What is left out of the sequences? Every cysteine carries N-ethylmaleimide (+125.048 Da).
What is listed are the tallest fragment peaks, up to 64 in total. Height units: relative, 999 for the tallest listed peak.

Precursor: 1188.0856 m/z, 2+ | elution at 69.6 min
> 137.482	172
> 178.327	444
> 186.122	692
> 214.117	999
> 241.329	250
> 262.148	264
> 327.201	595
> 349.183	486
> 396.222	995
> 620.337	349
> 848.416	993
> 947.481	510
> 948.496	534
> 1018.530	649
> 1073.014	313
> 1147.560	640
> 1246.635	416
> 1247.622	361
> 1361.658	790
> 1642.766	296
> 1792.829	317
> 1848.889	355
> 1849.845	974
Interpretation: NVISIGSDEVDVEAVNNGTLSSR (confidence 0.99)
Modified residues: none | Precursor mass error: -1.9 ppm | Intensity explained: 73% | Source protein: Pyruvate kinase (FGENESH: predicted gene_3.225, A0A0K3CAL1) | Location: 167-189 | Termini: one end was not made by the enzyme
Fragment ions: b2 = 214.117; b4-H2O = 396.222; y8 = 848.416; y13 = 1361.658; a2 = 186.122; y10 = 1018.530; y11 = 1147.560; b3 = 327.201; y9 = 947.481; y3 = 349.183; y12 = 1246.635; y18 = 1848.889; y6 = 620.337; y21-NH3 2+ = 1073.014; y2 = 262.148

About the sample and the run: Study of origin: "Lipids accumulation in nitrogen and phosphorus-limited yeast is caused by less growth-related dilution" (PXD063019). Species listed for the study: Yarrowia lipolytica and Rhodotorula toruloides. Sample conditions: strain: IFO0880; material: cells; method: label-free data-dependent acquisition, Orbitrap Fusion Lumos. Proteins were proteolysed with trypsin. Method used for fragmentation: HCD.